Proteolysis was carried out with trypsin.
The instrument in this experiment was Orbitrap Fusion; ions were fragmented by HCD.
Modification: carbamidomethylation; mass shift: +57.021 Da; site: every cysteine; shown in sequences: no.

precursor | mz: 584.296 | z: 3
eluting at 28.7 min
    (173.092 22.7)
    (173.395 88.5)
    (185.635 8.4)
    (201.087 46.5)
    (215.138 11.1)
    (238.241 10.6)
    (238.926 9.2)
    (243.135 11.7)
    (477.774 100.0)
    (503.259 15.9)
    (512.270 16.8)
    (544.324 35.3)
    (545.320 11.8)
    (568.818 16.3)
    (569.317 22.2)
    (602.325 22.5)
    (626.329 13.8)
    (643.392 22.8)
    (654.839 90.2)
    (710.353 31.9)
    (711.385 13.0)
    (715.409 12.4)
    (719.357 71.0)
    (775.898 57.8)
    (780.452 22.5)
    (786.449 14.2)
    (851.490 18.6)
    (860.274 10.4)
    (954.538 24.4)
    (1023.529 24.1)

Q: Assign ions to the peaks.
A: 544.324 [y5], 643.392 [y6 +V], 780.452 [y7 +H], 851.490 [y8 +A], 1023.529 [y10 +GD], 512.270 [y10²⁺], 568.818 [y11²⁺ +I], 626.329 [y12²⁺ +D], 654.839 [y13²⁺ +G], 719.357 [y14²⁺ +E], 775.898 [y15²⁺ +I], 201.087 [b2 +AE], 503.259 [y10-H2O²⁺], 710.353 [y14-H2O²⁺], 173.092 [a2], 215.138 [internal EI-CO], 243.135 [internal EI], 569.317 [y11²⁺ isotope]

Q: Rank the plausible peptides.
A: AEIEGDIGDAHVGLQAR (high)

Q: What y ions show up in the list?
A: y5, y6, y7, y8, y10, y11, y12, y13, y14 and y15.

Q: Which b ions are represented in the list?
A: b2.